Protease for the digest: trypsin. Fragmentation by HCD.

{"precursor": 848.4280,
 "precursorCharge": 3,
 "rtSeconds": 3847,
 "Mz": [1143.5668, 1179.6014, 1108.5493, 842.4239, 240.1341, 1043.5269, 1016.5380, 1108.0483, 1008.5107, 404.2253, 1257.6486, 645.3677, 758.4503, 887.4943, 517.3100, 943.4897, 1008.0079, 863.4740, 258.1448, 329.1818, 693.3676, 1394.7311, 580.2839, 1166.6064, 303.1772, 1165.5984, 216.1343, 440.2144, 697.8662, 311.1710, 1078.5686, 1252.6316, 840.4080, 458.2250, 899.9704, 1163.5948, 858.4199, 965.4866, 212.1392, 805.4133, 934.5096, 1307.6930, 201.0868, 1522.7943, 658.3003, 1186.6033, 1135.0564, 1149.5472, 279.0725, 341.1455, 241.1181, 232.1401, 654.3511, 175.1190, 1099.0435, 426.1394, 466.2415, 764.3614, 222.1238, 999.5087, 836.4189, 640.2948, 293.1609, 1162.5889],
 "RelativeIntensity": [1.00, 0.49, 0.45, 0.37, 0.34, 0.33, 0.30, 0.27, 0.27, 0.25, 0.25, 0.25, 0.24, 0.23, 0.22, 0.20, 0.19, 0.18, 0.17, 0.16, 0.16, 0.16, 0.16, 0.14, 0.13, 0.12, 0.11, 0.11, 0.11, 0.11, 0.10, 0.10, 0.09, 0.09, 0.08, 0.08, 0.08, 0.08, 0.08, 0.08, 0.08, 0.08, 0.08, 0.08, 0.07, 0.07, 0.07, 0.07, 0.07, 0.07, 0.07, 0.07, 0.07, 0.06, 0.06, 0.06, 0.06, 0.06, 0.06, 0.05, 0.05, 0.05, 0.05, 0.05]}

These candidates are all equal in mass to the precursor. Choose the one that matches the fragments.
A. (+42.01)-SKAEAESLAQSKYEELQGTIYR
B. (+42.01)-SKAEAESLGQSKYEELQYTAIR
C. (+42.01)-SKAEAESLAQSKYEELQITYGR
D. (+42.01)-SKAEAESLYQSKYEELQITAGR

The peptide is (+42.01)-SKAEAESLYQSKYEELQITAGR (D). Looking at matched b and y ions, we get 13 for A, 13 for B, 14 for C and 27 for D.

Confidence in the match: 99%
Assignments:
y1: 175.1190
int AE: 201.0868
int SK: 216.1343
y2: 232.1401
b2-H2O: 240.1341
b2-NH3: 241.1181
b2: 258.1448
y3: 303.1772
b3-H2O: 311.1710
b3: 329.1818
y4: 404.2253
b4-H2O: 440.2144
b4: 458.2250
y5: 517.3100
b6-H2O: 640.2948
y6: 645.3677
y11 2+: 654.3511
b6: 658.3003
y12 2+: 697.8662
y7: 758.4503
y21 3+: 805.4133
b8-H2O: 840.4080
prec-H2O 3+: 842.4239
b8: 858.4199
y8: 887.4943
y15 2+: 899.9704
y16 2+: 943.4897
y9-NH3: 999.5087
y17 2+: 1008.0079
y17 2+ isotope: 1008.5107
y9: 1016.5380
y18 2+: 1043.5269
y19-H2O 2+: 1099.0435
y19 2+: 1108.0483
y19 2+ isotope: 1108.5493
y20-NH3 2+: 1135.0564
y20 2+: 1143.5668
b10: 1149.5472
y10: 1179.6014
y11: 1307.6930
y12: 1394.7311
y13: 1522.7943